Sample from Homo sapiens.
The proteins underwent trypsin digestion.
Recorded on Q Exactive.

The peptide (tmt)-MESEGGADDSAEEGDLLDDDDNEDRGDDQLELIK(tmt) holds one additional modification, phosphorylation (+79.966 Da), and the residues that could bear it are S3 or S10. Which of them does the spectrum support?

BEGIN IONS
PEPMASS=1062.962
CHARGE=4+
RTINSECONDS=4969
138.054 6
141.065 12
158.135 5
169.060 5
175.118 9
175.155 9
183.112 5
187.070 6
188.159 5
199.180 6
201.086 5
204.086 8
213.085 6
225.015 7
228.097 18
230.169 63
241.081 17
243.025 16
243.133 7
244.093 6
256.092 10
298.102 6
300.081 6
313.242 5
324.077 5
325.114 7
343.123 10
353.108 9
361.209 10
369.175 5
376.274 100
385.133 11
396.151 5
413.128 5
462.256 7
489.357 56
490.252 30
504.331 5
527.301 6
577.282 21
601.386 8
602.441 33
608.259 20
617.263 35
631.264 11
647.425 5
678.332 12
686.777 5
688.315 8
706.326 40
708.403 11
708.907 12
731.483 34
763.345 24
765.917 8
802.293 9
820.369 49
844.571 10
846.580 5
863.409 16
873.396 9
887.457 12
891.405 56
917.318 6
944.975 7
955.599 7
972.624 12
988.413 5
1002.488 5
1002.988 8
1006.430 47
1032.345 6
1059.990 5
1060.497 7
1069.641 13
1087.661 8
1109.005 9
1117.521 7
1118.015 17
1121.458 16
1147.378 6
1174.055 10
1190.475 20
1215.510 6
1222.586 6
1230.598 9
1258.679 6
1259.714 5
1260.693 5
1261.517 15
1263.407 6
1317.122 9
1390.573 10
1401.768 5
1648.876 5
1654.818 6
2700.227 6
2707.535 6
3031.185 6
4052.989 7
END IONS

S10, not S3, is consistent with b_6 at 820.369, b_7 at 891.405 and b_8 at 1006.430. The modification is located at S10, i.e. (tmt)-MESEGGADDS(ph)AEEGDLLDDDDNEDRGDDQLELIK(tmt).

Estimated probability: 99%
Explained peaks:
  376.274 y_1
  489.357 y_2
  602.441 y_3
  731.483 y_4
  844.571 y_5
  972.624 y_6
  1087.661 y_7
  708.403 y_10++
  765.917 y_11++
  887.457 y_13++
  944.975 y_14++
  1002.488 y_15++
  1059.990 y_16++
  1117.521 y_17++
  1174.055 y_18++
  1230.598 y_19++
  361.209 b_1
  490.252 b_2
  577.282 b_3
  706.326 b_4
  763.345 b_5
  820.369 b_6
  891.405 b_7
  1006.430 b_8
  1121.458 b_9
  955.599 y_6-NH3
  1069.641 y_7-H2O
  1109.005 y_17-NH3++
  688.315 b_4-H2O
  873.396 b_7-H2O
  988.413 b_8-H2O
  1190.475 b_10-H3PO4
  1261.517 b_11-H3PO4
  462.256 a_2
  678.332 a_4
  863.409 a_7
  169.060 EG-H2O internal
  187.070 EG internal
  201.086 AE internal
  243.133 LE internal
  244.093 NE internal
  230.169 cleaved tag
  708.907 y_10++ isotope
  1002.988 y_15++ isotope
  1060.497 y_16++ isotope
  1118.015 y_17++ isotope